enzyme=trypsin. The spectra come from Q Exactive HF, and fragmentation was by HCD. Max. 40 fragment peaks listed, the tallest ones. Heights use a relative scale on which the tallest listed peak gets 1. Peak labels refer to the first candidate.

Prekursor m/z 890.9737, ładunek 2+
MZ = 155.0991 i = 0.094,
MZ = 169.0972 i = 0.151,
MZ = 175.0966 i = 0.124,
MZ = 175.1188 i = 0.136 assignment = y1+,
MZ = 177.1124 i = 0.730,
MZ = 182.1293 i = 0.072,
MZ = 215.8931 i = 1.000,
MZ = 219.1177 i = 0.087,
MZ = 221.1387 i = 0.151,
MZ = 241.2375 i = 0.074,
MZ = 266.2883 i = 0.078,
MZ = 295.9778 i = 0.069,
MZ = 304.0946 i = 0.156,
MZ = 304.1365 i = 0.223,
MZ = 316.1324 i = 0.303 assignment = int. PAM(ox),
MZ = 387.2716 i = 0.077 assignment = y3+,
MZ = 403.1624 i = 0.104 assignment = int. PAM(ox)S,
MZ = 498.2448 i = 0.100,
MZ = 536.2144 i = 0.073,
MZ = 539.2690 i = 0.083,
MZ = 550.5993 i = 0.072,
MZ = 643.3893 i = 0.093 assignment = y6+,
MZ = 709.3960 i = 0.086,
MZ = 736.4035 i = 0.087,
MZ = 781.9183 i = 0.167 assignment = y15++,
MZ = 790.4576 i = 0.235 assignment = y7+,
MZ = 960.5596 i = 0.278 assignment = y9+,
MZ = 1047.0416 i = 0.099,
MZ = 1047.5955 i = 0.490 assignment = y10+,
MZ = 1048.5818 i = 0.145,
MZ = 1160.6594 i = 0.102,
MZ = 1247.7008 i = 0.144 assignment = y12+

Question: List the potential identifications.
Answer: AFPAM(ox)SLSGLFANAVLR (confidence 99%)

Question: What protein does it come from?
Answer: Somatotropin (GH1, P01246), residues 27 to 43 (shared; other genes: 3).

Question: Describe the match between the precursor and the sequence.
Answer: theoretical_mz=890.9744; error=-0.7 ppm.

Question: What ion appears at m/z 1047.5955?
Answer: m/z 1047.5955, ion y10+, the last 10 residues (SGLFANAVLR), charge 1+.